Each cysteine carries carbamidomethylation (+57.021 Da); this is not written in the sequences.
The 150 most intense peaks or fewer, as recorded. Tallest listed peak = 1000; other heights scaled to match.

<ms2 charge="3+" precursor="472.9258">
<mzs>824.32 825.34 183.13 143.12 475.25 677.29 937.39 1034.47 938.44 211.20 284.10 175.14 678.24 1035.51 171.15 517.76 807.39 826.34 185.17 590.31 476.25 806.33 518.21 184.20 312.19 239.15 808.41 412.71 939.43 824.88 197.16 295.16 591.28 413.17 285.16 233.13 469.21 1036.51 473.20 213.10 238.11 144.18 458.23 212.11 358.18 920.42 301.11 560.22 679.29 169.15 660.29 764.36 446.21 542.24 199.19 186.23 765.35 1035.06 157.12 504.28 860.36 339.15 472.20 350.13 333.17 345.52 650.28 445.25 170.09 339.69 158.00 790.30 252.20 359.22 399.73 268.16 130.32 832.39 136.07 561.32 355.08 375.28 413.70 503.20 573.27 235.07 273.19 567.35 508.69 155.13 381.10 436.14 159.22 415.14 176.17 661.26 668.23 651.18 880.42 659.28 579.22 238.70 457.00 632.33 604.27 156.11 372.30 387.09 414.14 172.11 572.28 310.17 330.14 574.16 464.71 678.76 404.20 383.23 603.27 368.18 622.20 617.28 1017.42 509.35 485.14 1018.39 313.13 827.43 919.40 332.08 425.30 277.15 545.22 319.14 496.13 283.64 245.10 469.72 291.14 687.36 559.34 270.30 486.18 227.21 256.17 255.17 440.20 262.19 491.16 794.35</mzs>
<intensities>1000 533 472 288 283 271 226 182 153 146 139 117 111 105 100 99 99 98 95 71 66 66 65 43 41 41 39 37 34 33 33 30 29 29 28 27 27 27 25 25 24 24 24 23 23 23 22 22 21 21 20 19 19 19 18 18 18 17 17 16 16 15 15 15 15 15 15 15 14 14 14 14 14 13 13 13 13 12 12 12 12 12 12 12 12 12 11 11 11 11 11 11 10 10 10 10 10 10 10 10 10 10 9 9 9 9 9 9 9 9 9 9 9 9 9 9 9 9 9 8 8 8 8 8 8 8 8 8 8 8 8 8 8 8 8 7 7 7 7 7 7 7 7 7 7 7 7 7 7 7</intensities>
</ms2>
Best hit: GLIVPIFSDYHR
How sure: 99%
PTMs: none | Theoretical neutral mass: 1415.7561 Da | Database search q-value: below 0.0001 | Order not fixed by the main ion series: G1-L2
Annotation:
143.12	a2
171.15	b2
175.14	y1
238.11	y3++
284.10	b3
295.16	y2-NH3
312.19	y2
412.71	y6++
458.23	y3-NH3
469.21	y7++
475.25	y3
476.25	y3 M+1
517.76	y8++
590.31	y4
591.28	y4 M+1
660.29	y5-NH3
661.26	y5-NH3 M+1
677.29	y5
678.24	y5 M+1
806.33	y6-H2O
807.39	y6-NH3
808.41	y6-NH3 M+1
824.32	y6
920.42	y7-NH3
937.39	y7
938.44	y7 M+1
1034.47	y8

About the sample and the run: Sample: Trichodesmium erythraeum IMS101. Recorded for this sample: strain: IMS101. Cleavage enzyme: trypsin. The instrument was Orbitrap Fusion. Fragment tolerance: 0.5 m/z.